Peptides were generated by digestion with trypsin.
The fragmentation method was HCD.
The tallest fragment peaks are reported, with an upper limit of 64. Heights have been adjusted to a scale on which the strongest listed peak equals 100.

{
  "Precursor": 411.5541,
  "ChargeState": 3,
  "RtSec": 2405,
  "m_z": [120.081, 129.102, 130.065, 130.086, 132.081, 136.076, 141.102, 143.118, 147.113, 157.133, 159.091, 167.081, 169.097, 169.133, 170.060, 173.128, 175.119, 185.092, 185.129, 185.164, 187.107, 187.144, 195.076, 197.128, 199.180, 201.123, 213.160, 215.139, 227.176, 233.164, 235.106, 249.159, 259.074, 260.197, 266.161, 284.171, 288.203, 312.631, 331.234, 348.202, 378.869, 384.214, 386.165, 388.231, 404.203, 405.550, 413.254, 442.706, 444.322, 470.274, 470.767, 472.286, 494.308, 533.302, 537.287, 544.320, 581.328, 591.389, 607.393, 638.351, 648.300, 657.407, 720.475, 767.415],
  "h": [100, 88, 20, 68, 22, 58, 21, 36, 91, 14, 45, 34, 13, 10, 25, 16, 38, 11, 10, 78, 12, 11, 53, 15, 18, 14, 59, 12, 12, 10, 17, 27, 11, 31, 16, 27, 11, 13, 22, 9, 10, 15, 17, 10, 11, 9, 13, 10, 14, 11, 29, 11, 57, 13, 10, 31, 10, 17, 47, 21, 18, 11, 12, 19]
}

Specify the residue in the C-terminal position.
Lysine [K].

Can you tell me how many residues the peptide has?
A total of 10 residues.

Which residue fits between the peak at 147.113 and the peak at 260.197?
A residue mass of 113.084, that of leucine or isoleucine (L/I), matches the observed gap of 113.084.

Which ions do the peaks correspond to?
y1 +K = 147.11, y2 +L = 260.20, y3 +A = 331.23, y4 +L = 444.32, y5 +F = 591.39, y1-H2O = 129.10, y1-NH3 = 130.09, y8-H2O^2 = 470.27, y8-NH3^2 = 470.77, b2-NH3 = 259.07, b5-H2O^2 = 312.63, b6-H2O^2 = 386.17, b7-H2O^2 = 442.71, parent-H2O^3 = 405.55, imm F = 120.08

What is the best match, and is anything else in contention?
QM(+15.99)QTHFLALK (confidence 99%)